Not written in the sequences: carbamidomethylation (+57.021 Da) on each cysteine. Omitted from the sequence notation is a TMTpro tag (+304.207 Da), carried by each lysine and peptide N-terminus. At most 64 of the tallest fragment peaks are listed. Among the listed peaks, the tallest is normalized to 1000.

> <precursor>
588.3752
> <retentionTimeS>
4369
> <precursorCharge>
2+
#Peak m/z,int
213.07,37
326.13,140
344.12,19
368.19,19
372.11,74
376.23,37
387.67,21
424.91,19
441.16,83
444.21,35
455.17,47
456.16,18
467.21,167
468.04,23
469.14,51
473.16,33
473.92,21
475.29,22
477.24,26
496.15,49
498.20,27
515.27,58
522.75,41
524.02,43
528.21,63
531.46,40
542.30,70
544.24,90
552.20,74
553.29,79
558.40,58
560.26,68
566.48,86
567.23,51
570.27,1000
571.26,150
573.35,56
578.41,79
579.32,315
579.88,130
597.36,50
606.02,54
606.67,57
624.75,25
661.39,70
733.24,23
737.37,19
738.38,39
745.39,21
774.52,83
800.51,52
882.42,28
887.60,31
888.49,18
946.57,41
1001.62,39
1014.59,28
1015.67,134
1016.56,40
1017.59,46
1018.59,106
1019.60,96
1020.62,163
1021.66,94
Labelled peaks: 515.27 y4, 800.51 y7 +TLA, 376.23 b1 +A, 477.24 b2 +T, 661.39 b4 +LA, 774.52 b5 +L, 887.60 b6 +L, 1001.62 b7 +N, 498.20 y4-NH3, 579.32 parent-H2O^2, 888.49 b6+i
Match: ATLALLNR
Match probability: 90%
Not ruled out: none close
Intensity explained: 15%; Bonds covered: 6 of 7; Residues the ladder does not order: L3-A4

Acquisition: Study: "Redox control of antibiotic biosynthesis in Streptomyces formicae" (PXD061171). Organism of origin: Streptomyces formicae. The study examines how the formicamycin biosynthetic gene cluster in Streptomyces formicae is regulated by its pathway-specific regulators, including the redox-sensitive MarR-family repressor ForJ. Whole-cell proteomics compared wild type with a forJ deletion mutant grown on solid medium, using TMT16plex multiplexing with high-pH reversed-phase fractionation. The sample: material: whole-cell biomass; medium: SFM agar; time: 5 days growth. The digestion used trypsin. Mass spectrometer: Orbitrap Eclipse. Fragmentation method: CID. Fragment tolerance: 0.5 m/z.